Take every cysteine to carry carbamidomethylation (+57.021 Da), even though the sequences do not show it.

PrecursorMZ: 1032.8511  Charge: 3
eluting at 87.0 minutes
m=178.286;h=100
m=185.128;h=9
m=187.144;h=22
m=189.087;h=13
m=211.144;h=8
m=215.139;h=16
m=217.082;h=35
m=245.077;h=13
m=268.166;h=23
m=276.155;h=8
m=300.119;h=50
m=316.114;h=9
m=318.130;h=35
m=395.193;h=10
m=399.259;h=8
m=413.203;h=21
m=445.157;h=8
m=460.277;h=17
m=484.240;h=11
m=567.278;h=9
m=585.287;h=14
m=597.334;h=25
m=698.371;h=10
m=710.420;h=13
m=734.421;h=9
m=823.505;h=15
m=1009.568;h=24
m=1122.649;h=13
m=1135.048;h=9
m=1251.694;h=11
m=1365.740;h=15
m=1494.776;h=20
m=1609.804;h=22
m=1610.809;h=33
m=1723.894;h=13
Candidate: SETIATLLAEDETLDENELGEILHAIEK
ID confidence: strong, 90%
Modifications: none
Calculated monoisotopic mass: 3095.5398 Da
Bonds covered: 13 of 27
Order taken from the database: S1-E2, I4-L14, G20-E21, A25-I26, E27-K28
Fragment annotation:
m/z 185.128: internal-IA
m/z 187.144: internal-TI-CO
m/z 189.087: a2
m/z 215.139: internal-TI
m/z 217.082: b2
m/z 245.077: internal-ED
m/z 276.155: y2
m/z 300.119: b3-H2O
m/z 316.114: internal-AED
m/z 318.130: b3
m/z 399.259: internal-IATL
m/z 413.203: b4-H2O
m/z 445.157: internal-AEDE
m/z 460.277: y4
m/z 484.240: b5-H2O
m/z 585.287: b6-H2O
m/z 597.334: y5
m/z 698.371: b7-H2O
m/z 710.420: y6
m/z 823.505: y7
m/z 1009.568: y9
m/z 1122.649: y10
m/z 1251.694: y11
m/z 1365.740: y12
m/z 1494.776: y13
m/z 1609.804: y14
m/z 1610.809: y14 13C

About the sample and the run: The origin of the sample is Escherichia coli. Protease: trypsin. Acquired on Orbitrap Fusion Lumos.